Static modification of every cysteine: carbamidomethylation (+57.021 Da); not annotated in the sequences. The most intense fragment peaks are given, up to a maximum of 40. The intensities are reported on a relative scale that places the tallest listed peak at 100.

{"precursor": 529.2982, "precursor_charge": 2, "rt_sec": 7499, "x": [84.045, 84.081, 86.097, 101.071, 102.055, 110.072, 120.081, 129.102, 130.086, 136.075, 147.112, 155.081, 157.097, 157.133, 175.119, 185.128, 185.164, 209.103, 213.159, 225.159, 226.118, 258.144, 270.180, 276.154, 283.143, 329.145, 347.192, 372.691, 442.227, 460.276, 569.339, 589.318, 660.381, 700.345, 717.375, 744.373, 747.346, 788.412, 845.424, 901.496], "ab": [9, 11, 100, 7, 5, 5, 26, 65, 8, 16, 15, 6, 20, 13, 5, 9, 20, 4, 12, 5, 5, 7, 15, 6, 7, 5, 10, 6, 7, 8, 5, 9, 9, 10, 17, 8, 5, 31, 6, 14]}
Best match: GVLAQELAEK
Posterior probability: 99%
PTMs: none
Formula: C46H80N12O16
Explained intensity: 79%
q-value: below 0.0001
Observed mass: 1056.582 Da
Residues the ladder does not order: G1-V2
Peak annotations: imm(E-H2O) at 84.045; imm(K-NH3) at 84.081; imm(L/I) at 86.097; imm(Q) at 101.071; imm(E) at 102.055; a_2 at 129.102; y_1-NH3 at 130.086; y_1 at 147.112; b_2 at 157.097; LA-CO internal at 157.133; LA internal at 185.128; VL-CO internal at 185.164; VL internal at 213.159; y_2-H2O at 258.144; b_3 at 270.180; y_2 at 276.154; AQE internal at 329.145; y_3 at 347.192; LAQE internal at 442.227; y_4 at 460.276; y_5 at 589.318; y_6-NH3 at 700.345; y_6 at 717.375; y_7 at 788.412; y_8 at 901.496

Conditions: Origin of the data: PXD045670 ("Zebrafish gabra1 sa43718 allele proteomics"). The sample under study is from Danio rerio. Experimental condition: material: whole brain homogenate. The digestion used trypsin. Instrument for these spectra: Q Exactive.